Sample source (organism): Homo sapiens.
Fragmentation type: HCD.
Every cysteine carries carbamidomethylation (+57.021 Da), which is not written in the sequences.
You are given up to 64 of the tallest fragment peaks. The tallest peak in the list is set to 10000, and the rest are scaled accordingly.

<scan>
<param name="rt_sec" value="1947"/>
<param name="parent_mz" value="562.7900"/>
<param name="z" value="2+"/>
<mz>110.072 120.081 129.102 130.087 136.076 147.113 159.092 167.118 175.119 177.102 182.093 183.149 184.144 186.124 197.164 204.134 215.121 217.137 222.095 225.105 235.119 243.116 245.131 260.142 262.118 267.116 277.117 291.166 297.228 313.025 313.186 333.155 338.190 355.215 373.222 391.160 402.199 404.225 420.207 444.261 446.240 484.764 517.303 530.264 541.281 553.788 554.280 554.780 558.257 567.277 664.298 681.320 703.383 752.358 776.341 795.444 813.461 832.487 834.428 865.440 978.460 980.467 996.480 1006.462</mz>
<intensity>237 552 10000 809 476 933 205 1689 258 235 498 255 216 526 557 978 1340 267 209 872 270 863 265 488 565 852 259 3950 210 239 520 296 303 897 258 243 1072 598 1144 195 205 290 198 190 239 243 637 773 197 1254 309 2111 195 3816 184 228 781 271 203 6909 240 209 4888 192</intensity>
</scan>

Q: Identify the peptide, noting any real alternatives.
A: KMLANFESGK
Conf.: confident
Alternative assignments: none close

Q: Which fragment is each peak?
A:
| m/z | ion |
|---|---|
| 120.081 | imm F |
| 129.102 | y1-H2O |
| 130.087 | y1-NH3 |
| 147.113 | y1 |
| 186.124 | y2-H2O |
| 204.134 | y2 |
| 217.137 | int. ML-CO |
| 243.116 | b2-NH3 |
| 245.131 | int. ML |
| 260.142 | b2 |
| 262.118 | int. NF |
| 277.117 | int. FE |
| 291.166 | y3 |
| 333.155 | int. ANF |
| 355.215 | b3-H2O |
| 373.222 | b3 |
| 391.160 | int. NFE |
| 402.199 | y4-H2O |
| 420.207 | y4 |
| 444.261 | b4 |
| 446.240 | int. LANF |
| 541.281 | b5-NH3 |
| 553.788 | parent-H2O^2+ |
| 554.280 | parent-NH3^2+ |
| 554.780 | parent-NH3^2+ M+1 |
| 567.277 | y5 |
| 664.298 | y6-NH3 |
| 681.320 | y6 |
| 752.358 | y7 |
| 865.440 | y8 |
| 978.460 | b9 |
| 996.480 | y9 |

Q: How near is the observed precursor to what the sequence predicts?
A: Using the theoretical m/z of 562.7921, one obtains an error of -3.7 ppm.

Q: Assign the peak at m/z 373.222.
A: The ion observed at m/z 373.222 is b3. It represents the first 3 residues (KML), charge 1+.

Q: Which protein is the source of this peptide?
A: Probable ATP-dependent RNA helicase DDX23 (DDX23, Q9BUQ8), residues 587 to 596.

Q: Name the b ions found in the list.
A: b2, b3, b4 and b9.